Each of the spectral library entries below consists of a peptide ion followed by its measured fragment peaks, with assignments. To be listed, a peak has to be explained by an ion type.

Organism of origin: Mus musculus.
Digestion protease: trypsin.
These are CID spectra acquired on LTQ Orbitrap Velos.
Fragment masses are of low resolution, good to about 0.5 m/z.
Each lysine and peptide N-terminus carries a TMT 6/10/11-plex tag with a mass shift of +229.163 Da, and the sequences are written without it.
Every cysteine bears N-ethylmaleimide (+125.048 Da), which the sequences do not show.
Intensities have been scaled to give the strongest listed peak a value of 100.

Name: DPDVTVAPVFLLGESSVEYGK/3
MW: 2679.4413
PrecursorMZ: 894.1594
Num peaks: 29
376.3 12 y1
433.3 40 y2
434.4 8 y2 isotope
596.3 43 y3
597.4 13 y3 isotope
636.0 25 b10(2+)
656.4 8 b4
692.7 44 b11(2+)
725.4 48 y4
726.4 19 y4 isotope
749.2 48 b12(2+)
777.6 13 b13(2+)
824.4 18 y5
825.4 10 y5 isotope
842.1 31 b14(2+)
856.5 38 b6
857.4 20 b6 isotope
911.4 31 y6
912.3 14 y6 isotope
920.3 19 b16-H2O(2+)
927.5 41 b7
928.5 24 b7 isotope
969.8 100 b17-H2O(2+)
978.8 12 b17(2+)
998.5 10 y7
1043.3 24 b18(2+)
1124.8 44 b19(2+)
1153.4 21 b20(2+)
1184.6 10 y9
Estimated confidence: 0.99